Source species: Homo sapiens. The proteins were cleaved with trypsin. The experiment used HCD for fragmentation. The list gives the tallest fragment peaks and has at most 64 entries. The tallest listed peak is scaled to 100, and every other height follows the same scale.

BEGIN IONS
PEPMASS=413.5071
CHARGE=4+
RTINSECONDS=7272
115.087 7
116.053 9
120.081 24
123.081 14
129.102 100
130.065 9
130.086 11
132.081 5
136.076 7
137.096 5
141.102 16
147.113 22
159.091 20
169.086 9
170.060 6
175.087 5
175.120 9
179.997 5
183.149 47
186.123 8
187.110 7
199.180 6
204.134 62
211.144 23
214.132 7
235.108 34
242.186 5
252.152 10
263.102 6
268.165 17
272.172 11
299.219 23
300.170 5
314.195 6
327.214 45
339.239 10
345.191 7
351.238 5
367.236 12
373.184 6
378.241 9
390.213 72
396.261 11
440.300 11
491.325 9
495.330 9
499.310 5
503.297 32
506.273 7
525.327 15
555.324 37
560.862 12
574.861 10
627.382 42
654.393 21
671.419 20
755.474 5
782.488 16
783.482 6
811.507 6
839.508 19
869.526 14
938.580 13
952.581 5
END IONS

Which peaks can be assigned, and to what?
[(147.113, "y(1)"), (204.134, "y(2)"), (390.213, "y(3)"), (503.297, "y(4)"), (252.152, "y(4)++"), (869.526, "y(8)"), (499.310, "y(9)++"), (214.132, "b(2)"), (327.214, "b(3)"), (440.300, "b(4)"), (555.324, "b(5)"), (654.393, "b(6)"), (782.488, "b(7)"), (525.327, "b(10)++"), (574.861, "b(11)++"), (129.102, "y(1)-H2O"), (130.086, "y(1)-NH3"), (186.123, "y(2)-H2O"), (187.110, "y(2)-NH3"), (373.184, "y(3)-NH3"), (299.219, "a(3)"), (183.149, "internal PL-CO"), (211.144, "internal PL"), (268.165, "internal PLG"), (300.170, "internal IW"), (339.239, "internal KPL"), (367.236, "internal PLGV"), (396.261, "internal KPLG"), (159.091, "Imm-W")]

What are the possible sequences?
- RGLIDVKPLGVIWGK - 99%